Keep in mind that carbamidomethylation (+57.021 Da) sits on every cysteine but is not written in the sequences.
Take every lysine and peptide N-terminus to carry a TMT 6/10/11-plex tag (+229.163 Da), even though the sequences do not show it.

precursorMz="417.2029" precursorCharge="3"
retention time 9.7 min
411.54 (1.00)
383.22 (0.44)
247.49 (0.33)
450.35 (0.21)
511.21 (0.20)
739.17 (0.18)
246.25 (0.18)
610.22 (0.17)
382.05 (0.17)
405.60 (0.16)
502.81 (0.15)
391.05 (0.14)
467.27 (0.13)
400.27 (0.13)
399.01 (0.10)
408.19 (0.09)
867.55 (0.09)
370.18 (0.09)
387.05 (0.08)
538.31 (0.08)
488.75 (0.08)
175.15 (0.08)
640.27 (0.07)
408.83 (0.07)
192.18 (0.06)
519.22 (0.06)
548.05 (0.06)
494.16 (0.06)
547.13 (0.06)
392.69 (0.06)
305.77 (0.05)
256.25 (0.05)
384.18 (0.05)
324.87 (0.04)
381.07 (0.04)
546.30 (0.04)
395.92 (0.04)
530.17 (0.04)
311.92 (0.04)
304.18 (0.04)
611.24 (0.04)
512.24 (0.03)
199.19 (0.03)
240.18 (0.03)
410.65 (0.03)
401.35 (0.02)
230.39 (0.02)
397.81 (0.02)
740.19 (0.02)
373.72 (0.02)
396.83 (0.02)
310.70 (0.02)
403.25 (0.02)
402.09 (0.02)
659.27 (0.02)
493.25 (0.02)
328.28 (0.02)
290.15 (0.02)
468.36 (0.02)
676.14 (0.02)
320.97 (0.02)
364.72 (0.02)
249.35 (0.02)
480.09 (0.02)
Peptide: GYCEQHAR
Certainty: high
Could also be: none in contention
Calculated mass: 1248.5872 Da
Bonds covered: 6 of 7
Precursor neutral mass: 1248.587 Da
Specificity: one end was not made by the enzyme
Identified fragments:
175.15	y1
246.25	y2
256.25	y4(2+)
370.18	b4(2+)
383.22	y3
384.18	y3 13C
411.54	precursor-18(3+)
450.35	b2
502.81	b6(2+)
511.21	y4
512.24	y4 13C
538.31	b7(2+)
610.22	b3
611.24	b3 13C
640.27	y5
739.17	b4
740.19	b4 13C
867.55	b5

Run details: Sample species: Mus musculus. Protein digestion was performed with trypsin. Fragmentation technique: CID. Fragments were measured at unit resolution, so match them within 0.5 m/z.